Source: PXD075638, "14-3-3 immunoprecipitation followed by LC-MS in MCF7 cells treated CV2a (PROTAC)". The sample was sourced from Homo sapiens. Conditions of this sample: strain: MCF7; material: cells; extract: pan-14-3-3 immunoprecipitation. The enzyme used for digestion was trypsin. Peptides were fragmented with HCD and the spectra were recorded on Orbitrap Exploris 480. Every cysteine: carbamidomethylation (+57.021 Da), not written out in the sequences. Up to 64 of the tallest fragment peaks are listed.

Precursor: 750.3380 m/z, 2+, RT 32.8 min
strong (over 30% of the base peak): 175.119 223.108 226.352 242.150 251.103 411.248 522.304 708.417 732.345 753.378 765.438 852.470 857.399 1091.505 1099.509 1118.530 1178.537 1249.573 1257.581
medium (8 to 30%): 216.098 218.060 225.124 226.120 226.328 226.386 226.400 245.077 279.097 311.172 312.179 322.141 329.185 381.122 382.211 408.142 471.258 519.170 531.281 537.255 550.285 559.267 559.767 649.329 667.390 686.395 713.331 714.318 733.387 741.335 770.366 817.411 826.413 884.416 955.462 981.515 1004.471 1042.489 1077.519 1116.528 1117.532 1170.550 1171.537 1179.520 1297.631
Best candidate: SYASSFSGYSTNTK (very strong, 99%)
PTMs: none
Matched intensity: 24%
Bonds covered: 7 of 13
From protein: Protein WWC3 (WWC3, Q9ULE0)
Position in protein: 194-207
Protein's organism: Homo sapiens
Order not fixed by the main ion series: S1-Y2, G8-Y9, S10-K14
Assigned peaks: 550.285 -> y5, 770.366 -> y7 +GY, 857.399 -> y8 +S, 1004.471 -> y9 +F, 1091.505 -> y10 +S, 1178.537 -> y11 +S, 1249.573 -> y12 +A, 251.103 -> b2 +SY, 322.141 -> b3 +A, 537.255 -> y10-H2O 2+, 223.108 -> a2, 741.335 -> p-H2O 2+